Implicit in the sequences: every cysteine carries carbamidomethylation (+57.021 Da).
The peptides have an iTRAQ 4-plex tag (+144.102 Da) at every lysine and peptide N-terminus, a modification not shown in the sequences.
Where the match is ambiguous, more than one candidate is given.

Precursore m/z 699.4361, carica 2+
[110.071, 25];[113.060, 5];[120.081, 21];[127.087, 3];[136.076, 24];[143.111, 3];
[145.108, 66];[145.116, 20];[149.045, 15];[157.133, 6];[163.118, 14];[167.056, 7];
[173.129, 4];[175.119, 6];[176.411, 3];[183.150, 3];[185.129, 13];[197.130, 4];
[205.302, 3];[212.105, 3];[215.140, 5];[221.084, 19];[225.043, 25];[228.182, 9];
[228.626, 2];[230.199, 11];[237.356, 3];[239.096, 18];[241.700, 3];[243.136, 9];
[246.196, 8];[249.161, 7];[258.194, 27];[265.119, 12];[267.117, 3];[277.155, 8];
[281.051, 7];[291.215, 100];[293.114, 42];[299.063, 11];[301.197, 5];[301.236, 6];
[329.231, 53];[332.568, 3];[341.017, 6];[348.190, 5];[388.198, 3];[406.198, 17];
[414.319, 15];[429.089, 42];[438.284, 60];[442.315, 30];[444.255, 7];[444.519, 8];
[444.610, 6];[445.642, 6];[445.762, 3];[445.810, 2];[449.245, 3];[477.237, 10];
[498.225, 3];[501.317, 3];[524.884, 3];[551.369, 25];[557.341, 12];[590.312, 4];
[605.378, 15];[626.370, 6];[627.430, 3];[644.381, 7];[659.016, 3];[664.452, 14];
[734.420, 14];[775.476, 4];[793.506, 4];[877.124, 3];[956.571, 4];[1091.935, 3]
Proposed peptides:
* IAIYELLFK | 99%
Mods: only the fixed ones
Mass error: +0.2 ppm
Matched intensity: 55%
Backbone bonds with an ion: 8 of 8
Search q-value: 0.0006
From protein: Small ribosomal subunit protein eS10 (RPS10, P46783)
Measured neutral mass: 1396.858 Da
Residues the ladder does not order: none
Assignments: 120.081 Imm-F; 136.076 Imm-Y; 157.133 internal-AI-CO; 185.129 internal-AI; 215.140 internal-EL-CO; 230.199 a1; 243.136 internal-EL; 249.161 internal-IY-CO; 258.194 b1; 265.119 internal-YE-CO; 277.155 internal-IY; 291.215 y1; 293.114 internal-YE; 301.236 a2; 329.231 b2; 348.190 internal-AIY; 406.198 internal-IYE; 414.319 a3; 438.284 y2; 442.315 b3; 477.237 internal-AIYE; 551.369 y3; 605.378 b4; 664.452 y4; 734.420 b5

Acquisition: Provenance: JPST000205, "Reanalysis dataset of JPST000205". Sampled organism(s): Homo sapiens. The sample: strain: HCT116; material: cells; health: colorectal cancer; itraq mix: metastatic clone (116, 117) vs non-metastatic parent clone (114, 115). Proteolytic enzyme: trypsin. The mass spectrometer was LTQ Orbitrap Velos.